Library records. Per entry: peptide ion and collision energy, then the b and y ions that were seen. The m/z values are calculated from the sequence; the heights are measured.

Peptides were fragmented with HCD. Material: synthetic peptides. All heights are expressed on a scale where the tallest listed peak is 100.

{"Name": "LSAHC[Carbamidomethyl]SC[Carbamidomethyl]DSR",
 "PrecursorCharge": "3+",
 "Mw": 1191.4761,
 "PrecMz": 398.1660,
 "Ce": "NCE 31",
 "msms": [[175.1190, 8, "y1"], [262.1510, 100, "y2"], [377.1779, 6, "y3"], [461.1687, 53, "y7++"], [496.6873, 5, "y8++"], [537.2086, 9, "y4"], [540.2033, 16, "y9++"], [624.2406, 36, "y5"], [784.2712, 86, "y6"], [921.3301, 8, "y7"]]}

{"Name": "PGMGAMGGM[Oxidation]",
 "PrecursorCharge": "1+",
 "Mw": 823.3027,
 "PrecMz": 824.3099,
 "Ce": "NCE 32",
 "msms": [[155.0815, 24, "b2"], [166.0532, 24, "y1"], [223.0747, 24, "y2"], [280.0962, 41, "y3"], [286.1220, 16, "b3"], [343.1435, 28, "b4"], [411.1367, 51, "y4"], [414.1806, 100, "b5"], [482.1738, 14, "y5"], [539.1953, 15, "y6"], [545.2211, 41, "b6"], [602.2425, 12, "b7"], [659.2640, 20, "b8"], [670.2357, 11, "y7"], [727.2572, 5, "y8"]]}

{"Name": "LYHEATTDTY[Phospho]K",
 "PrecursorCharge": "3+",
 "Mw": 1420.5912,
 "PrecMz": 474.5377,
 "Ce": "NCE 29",
 "msms": [[147.1128, 19, "y1"], [246.0987, 5, "y3++"], [354.1360, 12, "y5++"], [390.1425, 38, "y2"], [414.2136, 13, "b3"], [491.1902, 77, "y3"], [543.2562, 15, "b4"], [573.2292, 7, "y9++"], [606.2171, 100, "y4"], [614.2933, 28, "b5"], [654.7608, 10, "y10++"], [707.2648, 52, "y5"], [715.3409, 19, "b6"]]}

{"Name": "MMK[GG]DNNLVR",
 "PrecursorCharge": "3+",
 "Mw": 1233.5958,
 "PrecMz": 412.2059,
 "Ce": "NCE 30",
 "msms": [[175.1190, 60, "y1"], [194.1394, 2, "y3++"], [263.0883, 7, "b2"], [274.1874, 100, "y2"], [387.2714, 56, "y3"], [486.7647, 9, "y7++"], [501.3144, 21, "y4"], [505.2261, 5, "b3"], [552.2849, 8, "y8++"], [615.3573, 15, "y5"], [620.2531, 6, "b4"], [730.3842, 36, "y6"], [734.2960, 3, "b5"], [848.3389, 4, "b6"], [972.5221, 6, "y7"]]}

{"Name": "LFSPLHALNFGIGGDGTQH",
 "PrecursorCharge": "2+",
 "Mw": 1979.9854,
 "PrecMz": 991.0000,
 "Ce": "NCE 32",
 "msms": [[156.0768, 100, "y1"], [261.1598, 16, "b2"], [284.1353, 12, "y2"], [348.1918, 20, "b3"], [385.1830, 7, "y3"], [442.2045, 35, "y4"], [445.2445, 5, "b4"], [557.2314, 7, "y5"], [558.3286, 4, "b5"], [599.3244, 2, "b11++"], [614.2529, 13, "y6"], [671.2744, 45, "y7"], [695.3875, 20, "b6"], [712.3393, 18, "y14++"], [766.4246, 27, "b7"], [768.8813, 1, "y15++"], [784.3584, 7, "y8"], [817.4077, 18, "y16++"], [841.3799, 24, "y9"], [860.9237, 12, "y17++"], [879.5087, 14, "b8"], [934.4579, 2, "y18++"], [988.4483, 15, "y10"], [993.5516, 10, "b9"], [1102.4912, 14, "y11"], [1140.6200, 8, "b10"], [1197.6415, 8, "b11"], [1215.5753, 16, "y12"], [1286.6124, 18, "y13"], [1310.7256, 7, "b12"], [1367.7471, 2, "b13"], [1423.6713, 9, "y14"], [1536.7554, 1, "y15"], [1539.7954, 4, "b15"], [1633.8081, 2, "y16"], [1697.8646, 2, "b17"], [1825.9232, 3, "b18"]]}

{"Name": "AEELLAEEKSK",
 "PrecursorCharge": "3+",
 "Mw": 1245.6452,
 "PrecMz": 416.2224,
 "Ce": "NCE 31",
 "msms": [[147.1128, 35, "y1"], [201.0870, 52, "b2"], [234.1448, 17, "y2"], [330.1296, 20, "b3"], [346.1847, 8, "y6++"], [362.2398, 14, "y3"], [402.7267, 21, "y7++"], [443.2137, 10, "b4"], [459.2687, 10, "y8++"], [491.2824, 27, "y4"], [620.3250, 45, "y5"], [691.3621, 100, "y6"], [804.4462, 57, "y7"], [917.5302, 6, "y8"]]}

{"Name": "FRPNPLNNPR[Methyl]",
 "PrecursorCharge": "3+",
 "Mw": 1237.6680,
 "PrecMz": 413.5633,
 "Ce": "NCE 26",
 "msms": [[189.1346, 2, "y1"], [258.1399, 3, "b4++"], [286.1874, 7, "y2"], [304.1768, 3, "b2"], [306.6663, 19, "b5++"], [362.7086, 3, "y6++"], [363.2083, 2, "b6++"], [400.2303, 8, "y3"], [401.2296, 1, "b3"], [514.2732, 84, "y4"], [515.2725, 100, "b4"], [612.3253, 1, "b5"], [627.3573, 4, "y5"], [724.4100, 1, "y6"], [725.4093, 2, "b6"], [839.4523, 1, "b7"]]}